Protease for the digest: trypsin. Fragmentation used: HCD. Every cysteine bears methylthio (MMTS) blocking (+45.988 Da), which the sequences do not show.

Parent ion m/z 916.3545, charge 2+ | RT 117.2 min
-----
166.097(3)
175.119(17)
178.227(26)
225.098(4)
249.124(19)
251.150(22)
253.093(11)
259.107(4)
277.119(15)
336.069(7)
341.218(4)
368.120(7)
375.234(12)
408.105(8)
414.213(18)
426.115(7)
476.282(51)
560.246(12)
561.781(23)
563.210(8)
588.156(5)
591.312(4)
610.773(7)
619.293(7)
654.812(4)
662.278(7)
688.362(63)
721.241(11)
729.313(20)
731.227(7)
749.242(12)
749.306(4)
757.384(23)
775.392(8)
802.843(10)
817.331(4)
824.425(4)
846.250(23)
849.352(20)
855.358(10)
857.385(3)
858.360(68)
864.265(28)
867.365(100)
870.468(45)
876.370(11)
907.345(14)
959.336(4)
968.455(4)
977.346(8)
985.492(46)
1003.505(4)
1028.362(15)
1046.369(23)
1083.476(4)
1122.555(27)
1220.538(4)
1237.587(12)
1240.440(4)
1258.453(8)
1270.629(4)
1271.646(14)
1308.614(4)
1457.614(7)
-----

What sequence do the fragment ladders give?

Precursor: m/z 916.3545; charge: 2+; neutral mass: 1830.694 Da.

y ions read from the C-terminal end; the starting point is water plus a proton (19.018):
y1 175.119: +156.101 = R
y3 375.234: +200.115 = a gap consistent with L/I + S, or T + V
y4 476.282: +101.048 = T
y5 591.312: +115.030 = D
y6 688.362: +97.050 = P
y7 855.358: +166.996 = S(+79.97)
y8 968.455: +113.097 = L/I
y9 1083.476: +115.021 = D
y10 1220.538: +137.062 = H
The gap from the last y ion to the whole peptide (MH+) is 611.16, which corresponds to a gap, left open

b-ion series, N-terminus onward, starting at 1.007 (a proton):
b2 277.119: +276.112 = a gap consistent with E + F
b3 426.115: +148.996 = C(+45.99)
b 749.242: +323.127 = a gap consistent with H + W
b 864.265: +115.023 = D
b 977.346: +113.081 = L/I

Given the precursor mass, the b ion at 426.115 and the y ion at 1220.538 break bonds that are 186.06 apart: a gap consistent with A + D, or E + G

Sequence with mass gaps: <276.112>C<186.06>HDLS[+79.9663]PDT<200.115>R. L stands for leucine or isoleucine, which have the same mass.

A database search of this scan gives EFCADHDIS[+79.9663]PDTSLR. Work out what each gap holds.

EF weighs 276.111, for the gap of 276.112.
AD weighs 186.064, for the gap of 186.06.
SL weighs 200.116, for the gap of 200.115.
Peptide mass: 1830.695 Da (calculated).

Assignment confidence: 99%
Peak assignments: 175.119 y1, 225.098 DH-CO internal, 249.124 a2, 253.093 DH internal, 259.107 b2-H2O, 277.119 b2, 336.069 CAD internal, 368.120 DHD internal, 375.234 y3, 408.105 b3-H2O, 426.115 b3, 476.282 y4, 561.781 y10-H3PO4++, 591.312 y5, 610.773 y10++, 619.293 y11-H3PO4++, 654.812 y12-H3PO4++, 688.362 y6, 721.241 a6, 729.313 y13-H3PO4++, 731.227 b6-H2O, 749.242 b6, 757.384 y7-H3PO4, 802.843 y14-H3PO4++, 846.250 b7-H2O, 855.358 y7, 864.265 b7, 867.365 p-H3PO4++, 870.468 y8-H3PO4, 907.345 p-H2O++, 959.336 b8-H2O, 968.455 y8, 977.346 b8, 985.492 y9-H3PO4, 1046.369 b9-H3PO4, 1083.476 y9, 1122.555 y10-H3PO4, 1220.538 y10, 1237.587 y11-H3PO4, 1258.453 b11-H3PO4, 1308.614 y12-H3PO4, 1457.614 y13-H3PO4